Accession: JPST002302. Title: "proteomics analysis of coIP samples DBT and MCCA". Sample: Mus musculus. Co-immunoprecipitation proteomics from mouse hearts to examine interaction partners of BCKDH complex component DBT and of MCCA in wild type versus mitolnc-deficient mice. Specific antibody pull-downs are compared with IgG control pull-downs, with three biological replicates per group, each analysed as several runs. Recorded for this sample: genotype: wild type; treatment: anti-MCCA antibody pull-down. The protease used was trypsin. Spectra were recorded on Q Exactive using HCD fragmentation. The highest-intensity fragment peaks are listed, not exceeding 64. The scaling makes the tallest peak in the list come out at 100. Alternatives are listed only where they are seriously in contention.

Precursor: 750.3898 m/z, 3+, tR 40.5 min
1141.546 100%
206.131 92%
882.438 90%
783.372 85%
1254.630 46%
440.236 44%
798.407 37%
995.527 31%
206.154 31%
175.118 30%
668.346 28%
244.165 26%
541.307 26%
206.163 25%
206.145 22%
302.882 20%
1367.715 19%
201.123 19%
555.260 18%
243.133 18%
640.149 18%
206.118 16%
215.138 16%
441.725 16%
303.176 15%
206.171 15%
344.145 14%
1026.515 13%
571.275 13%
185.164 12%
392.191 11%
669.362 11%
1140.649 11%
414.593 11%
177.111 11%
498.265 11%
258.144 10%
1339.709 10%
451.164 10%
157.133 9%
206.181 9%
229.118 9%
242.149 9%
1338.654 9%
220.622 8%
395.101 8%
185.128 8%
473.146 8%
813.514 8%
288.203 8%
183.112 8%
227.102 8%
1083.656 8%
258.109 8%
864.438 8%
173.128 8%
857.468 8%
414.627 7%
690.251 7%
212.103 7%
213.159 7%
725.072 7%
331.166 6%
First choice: (ac)-TRLQQELDDLLVDLDHQR
P(correct): 70%
What each peak is:
175.118  y1
303.176  y2
440.236  y3
220.622  y3 2+
555.260  y4
668.346  y5
783.372  y6
392.191  y6 2+
882.438  y7
441.725  y7 2+
995.527  y8
498.265  y8 2+
1338.654  y11
541.307  b4
669.362  b5
798.407  b6
1026.515  b8
1141.546  b9
571.275  b9 2+
1254.630  b10
1367.715  b11
864.438  y7-H2O
1339.709  a11
185.164  internal-LV-CO
201.123  internal-LD-CO
213.159  internal-LV
215.138  internal-EL-CO
229.118  internal-LD
242.149  internal-LQ
243.133  internal-EL
258.109  internal-QE
344.145  internal-LDD